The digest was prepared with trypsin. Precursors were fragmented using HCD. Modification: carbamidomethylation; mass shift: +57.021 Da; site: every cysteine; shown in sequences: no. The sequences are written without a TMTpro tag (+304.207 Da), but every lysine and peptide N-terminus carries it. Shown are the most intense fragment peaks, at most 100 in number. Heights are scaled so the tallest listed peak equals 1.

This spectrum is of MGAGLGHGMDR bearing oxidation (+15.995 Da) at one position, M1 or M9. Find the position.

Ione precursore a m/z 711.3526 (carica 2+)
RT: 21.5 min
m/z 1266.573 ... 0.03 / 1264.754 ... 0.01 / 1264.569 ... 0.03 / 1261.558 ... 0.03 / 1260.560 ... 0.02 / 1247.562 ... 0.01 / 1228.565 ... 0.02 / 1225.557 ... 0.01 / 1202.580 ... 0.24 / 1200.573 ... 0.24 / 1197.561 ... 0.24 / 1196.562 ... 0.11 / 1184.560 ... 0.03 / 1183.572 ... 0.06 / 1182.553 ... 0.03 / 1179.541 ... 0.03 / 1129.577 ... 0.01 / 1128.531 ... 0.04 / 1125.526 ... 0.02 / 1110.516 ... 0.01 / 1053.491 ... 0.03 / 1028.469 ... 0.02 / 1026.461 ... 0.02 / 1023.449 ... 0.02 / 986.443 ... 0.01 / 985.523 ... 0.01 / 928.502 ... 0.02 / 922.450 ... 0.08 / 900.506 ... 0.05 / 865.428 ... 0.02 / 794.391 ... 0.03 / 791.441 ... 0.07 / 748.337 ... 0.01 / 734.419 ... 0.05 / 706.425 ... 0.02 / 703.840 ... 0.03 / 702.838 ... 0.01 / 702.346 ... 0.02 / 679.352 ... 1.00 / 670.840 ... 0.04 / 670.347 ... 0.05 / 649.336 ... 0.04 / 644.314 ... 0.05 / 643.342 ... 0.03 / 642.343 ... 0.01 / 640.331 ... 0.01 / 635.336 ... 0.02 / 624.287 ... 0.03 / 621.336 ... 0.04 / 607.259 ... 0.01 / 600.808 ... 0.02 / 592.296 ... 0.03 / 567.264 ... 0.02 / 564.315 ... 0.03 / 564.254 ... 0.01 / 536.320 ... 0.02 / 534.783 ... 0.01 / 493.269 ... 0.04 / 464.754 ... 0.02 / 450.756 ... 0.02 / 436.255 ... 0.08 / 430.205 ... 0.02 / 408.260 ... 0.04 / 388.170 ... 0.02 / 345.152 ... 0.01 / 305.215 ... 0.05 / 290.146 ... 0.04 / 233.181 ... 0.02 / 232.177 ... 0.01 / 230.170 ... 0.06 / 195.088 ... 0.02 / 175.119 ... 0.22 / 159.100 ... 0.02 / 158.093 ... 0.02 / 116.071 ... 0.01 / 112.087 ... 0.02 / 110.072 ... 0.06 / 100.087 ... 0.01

The observation of b1 at 436.255, b5 at 734.419 and b6 at 791.441 is consistent with M9 and inconsistent with M1. The modification is placed on M9, which gives MGAGLGHGM(+15.99)DR.

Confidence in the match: firm, 99%
Fragment annotation:
m/z 110.072: Imm-H
m/z 112.087: Imm-R-17
m/z 158.093: y1-17
m/z 175.119: y1
m/z 290.146: y2
m/z 305.215: intact tag
m/z 408.260: a1
m/z 430.205: y4-64
m/z 436.255: b1
m/z 464.754: b7^2
m/z 536.320: a3
m/z 564.315: b3
m/z 567.264: y5-64
m/z 621.336: b4
m/z 624.287: y6-64
m/z 679.352: parent-64^2
m/z 702.346: parent-18^2
m/z 702.838: parent-17^2
m/z 706.425: a5
m/z 734.419: b5
m/z 791.441: b6
m/z 794.391: y8-64
m/z 865.428: y9-64
m/z 900.506: a7
m/z 922.450: y10-64
m/z 928.502: b7
m/z 985.523: b8
m/z 986.443: y10